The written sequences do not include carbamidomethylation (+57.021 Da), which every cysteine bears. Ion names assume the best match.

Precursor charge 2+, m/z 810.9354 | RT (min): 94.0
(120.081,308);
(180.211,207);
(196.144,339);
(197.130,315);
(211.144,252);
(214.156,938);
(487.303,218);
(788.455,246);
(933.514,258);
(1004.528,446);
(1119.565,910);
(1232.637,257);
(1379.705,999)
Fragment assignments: 788.455: y8, 1004.528: y10 +SE, 1232.637: y12 +LD, 1379.705: y13 +F, 214.156: a2, 120.081: immonium F
Top candidate: QIFLDSESTLAAAVR
Confidence: strong, 90%
Elemental formula: C71H117N19O24; Calculated monoisotopic mass: 1619.8519 Da; Error: +2.7 ppm; Matched intensity: 56%; Bonds covered: 4 of 14

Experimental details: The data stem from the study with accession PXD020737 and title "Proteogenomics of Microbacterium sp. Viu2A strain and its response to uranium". The sample under study is from Microbacterium sp. Shotgun proteomics of the bacterium Microbacterium sp. Viu2A exposed to 10 µM uranyl nitrate versus an unexposed control. Cells were sampled 30 min, 4 h and 24 h after exposure, and proteins were identified against a database derived from the strain's complete genome. Proteins separated briefly by SDS-PAGE, excised as polyacrylamide bands, trypsin-digested; peptides analysed by nanoLC-MS/MS on a Q Exactive HF with a 180-min gradient. Experimental condition: strain: Viu2A. Enzymatic digestion was performed using trypsin. Spectrometer: Q Exactive HF.